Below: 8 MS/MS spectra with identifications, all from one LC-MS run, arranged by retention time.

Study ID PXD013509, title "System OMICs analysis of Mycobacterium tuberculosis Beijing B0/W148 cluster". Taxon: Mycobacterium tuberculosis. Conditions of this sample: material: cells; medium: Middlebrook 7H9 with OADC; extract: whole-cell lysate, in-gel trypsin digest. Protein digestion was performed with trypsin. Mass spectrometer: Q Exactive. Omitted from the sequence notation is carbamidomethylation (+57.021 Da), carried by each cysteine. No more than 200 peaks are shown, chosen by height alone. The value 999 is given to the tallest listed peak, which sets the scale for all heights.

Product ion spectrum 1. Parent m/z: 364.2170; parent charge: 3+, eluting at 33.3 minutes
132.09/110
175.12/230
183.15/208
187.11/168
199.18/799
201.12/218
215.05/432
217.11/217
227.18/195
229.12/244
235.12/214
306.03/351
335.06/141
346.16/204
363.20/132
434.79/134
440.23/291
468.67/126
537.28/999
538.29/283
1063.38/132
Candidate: LILDVPHAGR (strong)
Ion assignments:
175.12	y1
199.18	a2
201.12	int(LD-CO)
227.18	b2
229.12	int(LD)
235.12	int(PH)
440.23	y4
537.28	y5
538.29	y5 iso1

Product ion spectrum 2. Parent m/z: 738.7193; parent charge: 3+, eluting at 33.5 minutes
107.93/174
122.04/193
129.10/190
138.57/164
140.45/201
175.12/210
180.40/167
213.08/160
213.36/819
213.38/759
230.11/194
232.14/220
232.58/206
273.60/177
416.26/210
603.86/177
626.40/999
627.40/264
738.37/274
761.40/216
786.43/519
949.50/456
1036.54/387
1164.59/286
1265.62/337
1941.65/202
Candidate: KANAQHTVVTQSYCPLALGR (strong)
Ion assignments:
175.12	y1
230.11	int(TQ)
232.14	y2
416.26	y4
626.40	y6
627.40	y6 iso1
786.43	y7
949.50	y8
1036.54	y9
1164.59	y10
1265.62	y11

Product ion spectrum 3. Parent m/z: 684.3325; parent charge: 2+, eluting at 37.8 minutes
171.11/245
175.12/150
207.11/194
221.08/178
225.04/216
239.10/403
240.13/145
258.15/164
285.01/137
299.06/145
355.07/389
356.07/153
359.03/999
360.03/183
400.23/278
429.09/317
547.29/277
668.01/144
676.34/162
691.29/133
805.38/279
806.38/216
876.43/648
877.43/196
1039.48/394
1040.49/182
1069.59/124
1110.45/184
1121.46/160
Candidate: IGSAYAEEFPQR (very strong)
Ion assignments:
171.11	b2
175.12	y1
240.13	b3-H2O
258.15	b3
400.23	y3
547.29	y4
676.34	y5
805.38	y6
806.38	y6 iso1
876.43	y7
1039.48	y8
1040.49	y8 iso1

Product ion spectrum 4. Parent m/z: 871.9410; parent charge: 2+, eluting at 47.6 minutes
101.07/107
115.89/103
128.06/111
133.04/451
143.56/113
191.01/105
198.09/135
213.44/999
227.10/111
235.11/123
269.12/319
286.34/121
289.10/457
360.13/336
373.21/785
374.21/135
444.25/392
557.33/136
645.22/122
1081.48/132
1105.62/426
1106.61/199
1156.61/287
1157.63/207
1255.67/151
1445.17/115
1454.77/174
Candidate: GACAQVNSDLGLLAPEK (strong)
Ion assignments:
101.07	a2
133.04	imm(C(cam))
227.10	int(PE)
289.10	b3
360.13	b4
373.21	y3
374.21	y3 iso1
444.25	y4
557.33	y5
1156.61	y11
1255.67	y12
1454.77	y14

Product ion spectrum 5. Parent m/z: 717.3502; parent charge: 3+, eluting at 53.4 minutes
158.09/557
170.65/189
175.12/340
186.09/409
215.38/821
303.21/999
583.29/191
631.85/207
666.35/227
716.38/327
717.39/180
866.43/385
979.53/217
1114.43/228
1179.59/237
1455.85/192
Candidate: NATAAEGLDQAELAETFDKR (strong)
Ion assignments:
158.09	a2
175.12	y1
186.09	b2
303.21	y2
666.35	y5
866.43	y7
979.53	y8
1179.59	y10

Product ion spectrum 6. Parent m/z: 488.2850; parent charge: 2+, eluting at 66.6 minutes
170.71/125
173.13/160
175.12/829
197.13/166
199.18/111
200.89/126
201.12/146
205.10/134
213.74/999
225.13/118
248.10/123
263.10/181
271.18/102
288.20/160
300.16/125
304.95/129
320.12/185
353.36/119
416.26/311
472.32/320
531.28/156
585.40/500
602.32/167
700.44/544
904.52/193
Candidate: AGFDLALLR (very strong)
Ion assignments:
175.12	y1
205.10	int(GF)
263.10	int(FD)
271.18	y2-NH3
288.20	y2
320.12	int(GFD)
472.32	y4
585.40	y5
700.44	y6
904.52	y8

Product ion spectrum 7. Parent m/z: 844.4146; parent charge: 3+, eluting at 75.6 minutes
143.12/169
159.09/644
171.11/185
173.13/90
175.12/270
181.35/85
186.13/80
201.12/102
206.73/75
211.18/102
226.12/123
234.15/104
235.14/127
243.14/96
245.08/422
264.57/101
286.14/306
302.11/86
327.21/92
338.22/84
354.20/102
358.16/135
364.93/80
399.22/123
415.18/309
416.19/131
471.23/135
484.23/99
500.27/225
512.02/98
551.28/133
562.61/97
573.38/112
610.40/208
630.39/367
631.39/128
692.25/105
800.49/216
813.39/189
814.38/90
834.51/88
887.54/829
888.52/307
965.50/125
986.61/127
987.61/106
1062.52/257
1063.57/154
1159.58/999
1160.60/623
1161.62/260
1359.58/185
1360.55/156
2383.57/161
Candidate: YVAHWDDTGQADWVSGIGATLIR (strong)
Ion assignments:
159.09	imm(W)
175.12	y1
235.14	a2
471.23	b4
573.38	y5
630.39	y6
631.39	y6 iso1
800.49	y8
887.54	y9
986.61	y10
987.61	y10 iso1
1359.58	b12

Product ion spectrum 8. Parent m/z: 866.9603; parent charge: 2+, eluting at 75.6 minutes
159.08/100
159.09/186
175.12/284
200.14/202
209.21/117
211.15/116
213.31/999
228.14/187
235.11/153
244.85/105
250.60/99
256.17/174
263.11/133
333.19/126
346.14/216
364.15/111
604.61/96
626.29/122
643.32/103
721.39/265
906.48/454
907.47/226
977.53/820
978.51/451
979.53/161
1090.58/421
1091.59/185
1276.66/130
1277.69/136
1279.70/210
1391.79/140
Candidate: AALSNWIAGQAAVFGTR (very strong)
Ion assignments:
159.08	int(GT)
159.09	imm(W)
175.12	y1
256.17	b3
333.19	y3
626.29	b6-NH3
643.32	b6
721.39	y7
906.48	y9
907.47	y9 iso1
977.53	y10
1090.58	y11
1091.59	y11 iso1
1276.66	y12